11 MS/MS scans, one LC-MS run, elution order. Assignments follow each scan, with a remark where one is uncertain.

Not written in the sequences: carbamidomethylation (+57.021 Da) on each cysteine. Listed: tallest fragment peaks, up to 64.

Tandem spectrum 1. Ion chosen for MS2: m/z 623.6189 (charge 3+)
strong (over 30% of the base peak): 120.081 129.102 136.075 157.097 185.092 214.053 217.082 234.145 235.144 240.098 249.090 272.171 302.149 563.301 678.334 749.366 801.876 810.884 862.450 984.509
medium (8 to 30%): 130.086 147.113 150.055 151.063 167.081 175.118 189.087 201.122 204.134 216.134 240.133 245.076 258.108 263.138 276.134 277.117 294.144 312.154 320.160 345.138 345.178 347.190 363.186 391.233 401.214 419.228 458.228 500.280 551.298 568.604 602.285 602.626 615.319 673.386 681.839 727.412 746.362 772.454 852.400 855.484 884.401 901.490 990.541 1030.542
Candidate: TM[+15.9949]EEDEQKIADSLESK
Confidence in the match: 99%
PTMs: oxidation on M2
Mass error: -0.4 ppm
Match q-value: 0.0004
What each peak is:
* 129.10 = y1-H2O
* 130.09 = y1-NH3
* 147.11 = y1
* 185.09 = b2-CH4SO
* 216.13 = y2-H2O
* 234.15 = y2
* 249.09 = b2
* 345.18 = y3-H2O
* 363.19 = y3
* 551.30 = y10-NH3²⁺
* 563.30 = y5
* 602.29 = precursor-CH4SO³⁺
* 615.32 = y11-H2O²⁺
* 678.33 = y6
* 681.84 = y12²⁺
* 746.36 = y13²⁺
* 749.37 = y7
* 801.88 = y14-H2O²⁺
* 810.88 = y14²⁺
* 852.40 = y15-CH4SO²⁺
* 862.45 = y8
* 884.40 = y15²⁺
* 990.54 = y9

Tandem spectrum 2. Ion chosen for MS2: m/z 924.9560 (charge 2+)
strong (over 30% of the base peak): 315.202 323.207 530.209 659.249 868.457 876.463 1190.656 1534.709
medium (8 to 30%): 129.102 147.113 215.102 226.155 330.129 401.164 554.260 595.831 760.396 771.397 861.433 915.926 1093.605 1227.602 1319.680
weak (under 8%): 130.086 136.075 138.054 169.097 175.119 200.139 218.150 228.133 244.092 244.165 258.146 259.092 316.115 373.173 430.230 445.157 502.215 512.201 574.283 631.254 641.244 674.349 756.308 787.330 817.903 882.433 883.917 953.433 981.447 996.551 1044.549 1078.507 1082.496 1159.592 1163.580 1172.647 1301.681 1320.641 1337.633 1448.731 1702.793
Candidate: AE[+14.0157]DAEEPPKPPPFDPAK
Confidence in the match: 80%
What each peak is:
* 129.10 = y1-H2O
* 130.09 = y1-NH3
* 147.11 = y1
* 169.10 = int PA
* 200.14 = y2-H2O
* 215.10 = b2
* 218.15 = y2
* 226.16 = int PK
* 259.09 = int E[+14.0157]D
* 315.20 = y3
* 316.12 = int DAE
* 323.21 = int PPK
* 330.13 = b3
* 373.17 = a4
* 401.16 = b4
* 430.23 = y4
* 445.16 = int DAEE
* 502.22 = a5
* 512.20 = b5-H2O
* 530.21 = b5
* 554.26 = int PPPFD
* 595.83 = y11²⁺
* 631.25 = a6
* 641.24 = b6-H2O
* 659.25 = b6
* 674.35 = y6
* 756.31 = b7
* 760.40 = y14²⁺
* 771.40 = y7
* 817.90 = y15²⁺
* 868.46 = y8
* 981.45 = b9
* 996.55 = y9
* 1078.51 = b10
* 1093.61 = y10
* 1172.65 = y11-H2O
* 1190.66 = y11
* 1301.68 = y12-H2O
* 1319.68 = y12
* 1448.73 = y13
* 1534.71 = b14
* 1702.79 = b16

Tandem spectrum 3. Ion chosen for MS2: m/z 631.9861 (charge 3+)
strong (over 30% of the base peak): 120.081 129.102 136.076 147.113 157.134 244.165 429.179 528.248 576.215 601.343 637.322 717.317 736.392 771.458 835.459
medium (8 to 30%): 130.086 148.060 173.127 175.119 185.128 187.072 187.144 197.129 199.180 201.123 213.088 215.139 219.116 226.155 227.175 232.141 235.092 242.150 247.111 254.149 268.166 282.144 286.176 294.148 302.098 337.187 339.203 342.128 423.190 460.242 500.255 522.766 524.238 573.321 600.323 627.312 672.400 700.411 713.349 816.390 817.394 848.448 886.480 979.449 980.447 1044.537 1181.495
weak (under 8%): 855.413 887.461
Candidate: ALTAIDKM[+15.9949]IEM[+31.9898]GAAADPK
Confidence in the match: 40%
What each peak is:
* 129.10 = y1-H2O
* 130.09 = y1-NH3
* 147.11 = y1
* 157.13 = a2
* 185.13 = b2
* 226.16 = y2-H2O
* 244.17 = y2
* 268.17 = b3-H2O
* 286.18 = b3
* 339.20 = b4-H2O
* 855.41 = y16²⁺

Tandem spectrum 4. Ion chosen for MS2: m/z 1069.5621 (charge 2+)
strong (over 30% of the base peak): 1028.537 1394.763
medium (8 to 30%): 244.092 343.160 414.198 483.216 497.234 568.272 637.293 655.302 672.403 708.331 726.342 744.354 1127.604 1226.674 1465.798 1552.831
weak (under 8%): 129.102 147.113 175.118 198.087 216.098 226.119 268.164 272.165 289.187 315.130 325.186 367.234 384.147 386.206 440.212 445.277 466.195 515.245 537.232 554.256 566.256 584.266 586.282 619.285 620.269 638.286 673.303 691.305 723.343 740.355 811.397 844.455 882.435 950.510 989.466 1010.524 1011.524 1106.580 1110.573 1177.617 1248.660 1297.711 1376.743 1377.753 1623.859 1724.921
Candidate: N[+0.9840]QVATASAPAVVPSGDNIGVAAK
Confidence in the match: 95%
Next best: NQ[+0.9840]VATASAPAVVPSGDNIGVAAK (prob. 5%)
These differ only in where the modification sits.
PTMs: deamidation on N1
Mass error: +3.8 ppm
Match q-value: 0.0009
What each peak is for the first candidate:
* 129.10 = y1-H2O
* 147.11 = y1
* 216.10 = a2
* 244.09 = b2
* 268.16 = int PAV
* 289.19 = y3
* 343.16 = b3
* 367.23 = int PAVV
* 386.21 = a4
* 414.20 = b4
* 445.28 = y5
* 497.23 = b5-H2O
* 515.25 = b5
* 568.27 = b6-H2O
* 584.27 = int PSGDNI
* 586.28 = b6
* 655.30 = b7-H2O
* 672.40 = y7
* 726.34 = b8-H2O
* 744.35 = b8
* 844.46 = y9
* 1010.52 = y11-H2O
* 1028.54 = y11
* 1110.57 = b12
* 1127.60 = y12
* 1226.67 = y13
* 1297.71 = y14
* 1376.74 = y15-H2O
* 1377.75 = y15-H2O+i
* 1394.76 = y15
* 1465.80 = y16
* 1552.83 = y17
* 1623.86 = y18
* 1724.92 = y19

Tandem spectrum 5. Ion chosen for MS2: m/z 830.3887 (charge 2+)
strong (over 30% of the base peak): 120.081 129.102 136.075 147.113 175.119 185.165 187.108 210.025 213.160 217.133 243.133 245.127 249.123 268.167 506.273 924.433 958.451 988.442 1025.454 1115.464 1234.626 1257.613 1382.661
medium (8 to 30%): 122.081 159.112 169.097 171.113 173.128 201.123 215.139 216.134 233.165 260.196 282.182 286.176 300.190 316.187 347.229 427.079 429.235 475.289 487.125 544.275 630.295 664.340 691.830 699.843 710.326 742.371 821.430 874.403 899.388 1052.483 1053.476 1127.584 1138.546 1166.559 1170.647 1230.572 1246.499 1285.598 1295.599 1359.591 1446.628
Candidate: IVSLMSEYCLCQR at M+1
Confidence in the match: 99%
PTMs: only the fixed ones
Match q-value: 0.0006
What each peak is:
* 136.08 = imm(Y)
* 175.12 = y1
* 185.17 = a2
* 213.16 = b2
* 282.18 = b3-H2O
* 300.19 = b3
* 742.37 = b7-H2O
* 899.39 = y6
* 1115.46 = y8
* 1246.50 = y9
* 1359.59 = y10
* 1446.63 = y11

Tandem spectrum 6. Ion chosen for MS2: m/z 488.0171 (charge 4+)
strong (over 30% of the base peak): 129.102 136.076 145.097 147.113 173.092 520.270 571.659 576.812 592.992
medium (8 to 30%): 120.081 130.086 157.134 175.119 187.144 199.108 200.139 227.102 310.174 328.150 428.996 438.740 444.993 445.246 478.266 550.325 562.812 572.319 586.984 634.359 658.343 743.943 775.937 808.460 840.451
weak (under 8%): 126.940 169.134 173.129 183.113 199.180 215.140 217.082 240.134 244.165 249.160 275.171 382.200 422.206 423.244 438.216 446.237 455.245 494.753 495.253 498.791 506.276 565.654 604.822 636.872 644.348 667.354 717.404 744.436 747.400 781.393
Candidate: TAPETLKAIDKM[+15.9949]IVMGSK
Confidence in the match: 90%
PTMs: oxidation on M12
Mass error: +1.0 ppm
What each peak is:
* 129.10 = y1-H2O
* 130.09 = y1-NH3
* 145.10 = a2
* 147.11 = y1
* 173.09 = b2
* 328.15 = int PET
* 382.20 = y7-H2O²⁺
* 422.21 = y4
* 444.99 = y16⁴⁺
* 445.25 = y16⁴⁺+i
* 455.25 = y8²⁺
* 592.99 = y16³⁺
* 604.82 = y11²⁺
* 634.36 = y6
* 658.34 = b12²⁺
* 775.94 = y14²⁺
* 781.39 = y7
* 808.46 = y15-CH4SO²⁺
* 840.45 = y15²⁺

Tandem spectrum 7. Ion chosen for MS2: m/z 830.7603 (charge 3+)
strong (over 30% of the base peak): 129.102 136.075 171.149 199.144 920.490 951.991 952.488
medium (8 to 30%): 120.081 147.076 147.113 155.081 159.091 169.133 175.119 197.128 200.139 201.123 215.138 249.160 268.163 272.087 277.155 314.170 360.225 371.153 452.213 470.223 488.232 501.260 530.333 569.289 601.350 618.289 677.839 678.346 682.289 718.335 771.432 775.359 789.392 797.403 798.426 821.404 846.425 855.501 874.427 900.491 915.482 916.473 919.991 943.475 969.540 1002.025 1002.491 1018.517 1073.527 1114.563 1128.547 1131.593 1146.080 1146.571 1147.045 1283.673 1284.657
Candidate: VVDSSVPNN[+0.9840]M[+15.9949]FSKVNPLDAVAAAK
Confidence in the match: 30%
Next best: VVDSSVPNNM[+15.9949]FSKVNPLDAVAAAK at M+1 (prob. 30%); VVDSSVPN[+0.9840]NM[+15.9949]FSKVNPLDAVAAAK (prob. 25%)
A deamidated peptide is hard to tell from a heavier isotope of the unmodified one.
What each peak is for the first candidate:
* 120.08 = imm(F)
* 129.10 = y1-H2O
* 147.11 = y1
* 171.15 = a2
* 199.14 = b2
* 200.14 = y2-H2O
* 201.12 = y2-NH3
* 314.17 = b3
* 360.23 = y4
* 470.22 = b5-H2O
* 488.23 = b5
* 530.33 = y6
* 569.29 = b6-H2O
* 855.50 = y9
* 920.49 = y18-CH4SO²⁺
* 943.48 = y18-H2O²⁺
* 952.49 = y18²⁺
* 969.54 = y10
* 1002.03 = y19²⁺
* 1114.56 = y22-CH4SO²⁺
* 1128.55 = b22-NH3²⁺
* 1146.57 = y22²⁺

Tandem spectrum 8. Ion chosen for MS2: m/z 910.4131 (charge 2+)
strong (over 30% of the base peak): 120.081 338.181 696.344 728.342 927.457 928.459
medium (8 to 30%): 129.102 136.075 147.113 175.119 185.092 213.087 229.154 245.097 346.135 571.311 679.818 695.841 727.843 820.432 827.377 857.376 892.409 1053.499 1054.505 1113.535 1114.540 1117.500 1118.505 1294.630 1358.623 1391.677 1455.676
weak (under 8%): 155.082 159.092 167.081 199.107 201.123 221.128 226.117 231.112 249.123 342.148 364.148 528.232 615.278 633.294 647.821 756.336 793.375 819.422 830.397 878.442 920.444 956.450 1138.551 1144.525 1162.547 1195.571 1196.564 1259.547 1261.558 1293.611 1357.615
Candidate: FTDPPM[+15.9949]WPYTLDYR at M+2
Confidence in the match: 95%
PTMs: oxidation on M6
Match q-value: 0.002
What each peak is:
* 120.08 = imm(F)
* 136.08 = imm(Y)
* 159.09 = imm(W)
* 175.12 = y1
* 221.13 = a2
* 231.11 = b2-H2O
* 249.12 = b2
* 338.18 = y2
* 342.15 = int PPM[+15.9949]
* 346.14 = b3-H2O
* 364.15 = b3
* 695.84 = y11-CH4SO²⁺
* 696.34 = y11-CH4SO²⁺+i
* 727.84 = y11²⁺
* 728.34 = y11²⁺+i
* 827.38 = y13-NH3²⁺
* 830.40 = y6
* 927.46 = y7
* 928.46 = y7+i
* 1113.54 = y8
* 1114.54 = y8+i
* 1196.56 = y9-CH4SO
* 1357.62 = y10
* 1358.62 = y10+i

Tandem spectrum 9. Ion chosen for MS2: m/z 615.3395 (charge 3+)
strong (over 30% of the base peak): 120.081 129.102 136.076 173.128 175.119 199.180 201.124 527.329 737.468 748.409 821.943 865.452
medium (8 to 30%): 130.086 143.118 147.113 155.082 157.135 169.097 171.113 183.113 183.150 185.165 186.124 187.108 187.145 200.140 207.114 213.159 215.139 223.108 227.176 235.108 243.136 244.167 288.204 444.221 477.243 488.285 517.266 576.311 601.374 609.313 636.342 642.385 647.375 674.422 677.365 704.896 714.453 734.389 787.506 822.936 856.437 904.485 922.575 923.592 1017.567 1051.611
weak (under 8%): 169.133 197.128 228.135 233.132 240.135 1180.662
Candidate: ISFSDLEEGKPIPGVVR at M+1
Confidence in the match: 99%
PTMs: none
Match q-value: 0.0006
What each peak is:
* 120.08 = imm(F)
* 155.08 = int PG
* 173.13 = a2
* 175.12 = y1
* 183.11 = b2-H2O
* 186.12 = int GK
* 201.12 = b2
* 207.11 = int SF-CO
* 215.14 = int LE-CO
* 235.11 = int SF
* 243.14 = int LE
* 527.33 = y5
* 647.38 = y12²⁺
* 704.90 = y13²⁺
* 737.47 = y7
* 748.41 = y14²⁺
* 821.94 = y15²⁺
* 865.45 = y16²⁺
* 922.58 = y9
* 1051.61 = y10
* 1180.66 = y11

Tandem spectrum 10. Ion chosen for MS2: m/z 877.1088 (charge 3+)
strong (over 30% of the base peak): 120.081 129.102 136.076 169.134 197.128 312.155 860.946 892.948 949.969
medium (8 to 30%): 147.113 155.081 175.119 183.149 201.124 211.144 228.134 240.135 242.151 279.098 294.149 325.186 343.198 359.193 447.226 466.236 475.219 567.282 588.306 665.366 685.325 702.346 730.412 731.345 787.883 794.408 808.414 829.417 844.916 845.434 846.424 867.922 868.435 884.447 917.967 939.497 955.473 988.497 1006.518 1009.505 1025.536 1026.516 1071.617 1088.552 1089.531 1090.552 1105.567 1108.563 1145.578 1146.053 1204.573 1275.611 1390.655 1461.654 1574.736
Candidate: AAPVDYLNPIIADADTGHGGITATM[+15.9949]K at M+1
Confidence in the match: 99%
PTMs: oxidation on M25
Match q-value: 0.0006
What each peak is:
* 129.10 = y1-H2O
* 136.08 = imm(Y)
* 147.11 = y1
* 228.13 = int GGI
* 240.14 = b3
* 294.15 = y2
* 312.16 = int PVD
* 325.19 = int LNP
* 343.20 = int GITA
* 466.24 = y4
* 475.22 = int PVDY
* 567.28 = y5
* 588.31 = int PVDYL
* 702.35 = int PVDYLN
* 730.41 = y8-CH4SO
* 731.35 = y15²⁺
* 787.88 = y16²⁺
* 794.41 = y8
* 829.42 = y24³⁺
* 860.95 = y18-CH4SO²⁺
* 884.45 = y18-NH3²⁺
* 892.95 = y18²⁺
* 917.97 = b18²⁺
* 949.97 = y19²⁺
* 988.50 = y10
* 1006.52 = y20²⁺
* 1025.54 = y11-CH4SO
* 1089.53 = y11
* 1108.56 = b23-H2O²⁺
* 1204.57 = y12
* 1275.61 = y13
* 1461.65 = y15
* 1574.74 = y16

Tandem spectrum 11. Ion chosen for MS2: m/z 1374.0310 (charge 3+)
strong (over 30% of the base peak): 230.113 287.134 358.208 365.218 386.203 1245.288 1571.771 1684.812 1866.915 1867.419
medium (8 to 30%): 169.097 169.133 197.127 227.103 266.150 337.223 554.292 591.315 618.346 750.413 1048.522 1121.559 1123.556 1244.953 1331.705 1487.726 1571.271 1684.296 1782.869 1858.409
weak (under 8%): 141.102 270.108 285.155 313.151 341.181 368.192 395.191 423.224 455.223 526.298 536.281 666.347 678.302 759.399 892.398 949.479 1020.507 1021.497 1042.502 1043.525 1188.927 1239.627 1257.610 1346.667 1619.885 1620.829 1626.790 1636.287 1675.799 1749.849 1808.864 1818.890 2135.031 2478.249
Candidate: TQGVPAPVPELAPADVDQTVGSELESSLPLTATTEKKEDV at M+1
Confidence in the match: 85%
PTMs: none
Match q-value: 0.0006
What each peak is:
* 230.11 = b2
* 266.15 = int PAP
* 270.11 = b3-NH3
* 285.16 = int QGV
* 287.13 = b3
* 358.21 = a4
* 365.22 = int VPAP
* 368.19 = b4-H2O
* 386.20 = b4
* 423.22 = int PVPE
* 526.30 = a6
* 536.28 = b6-H2O
* 554.29 = b6
* 591.32 = int PAPVPE
* 618.35 = y5
* 666.35 = y12²⁺
* 750.41 = b8
* 949.48 = y8
* 1020.51 = y9
* 1121.56 = y10
* 1331.71 = y12
* 1867.42 = y36²⁺

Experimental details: The protein sample was treated with trypsin for digestion. How were the ions fragmented? By HCD.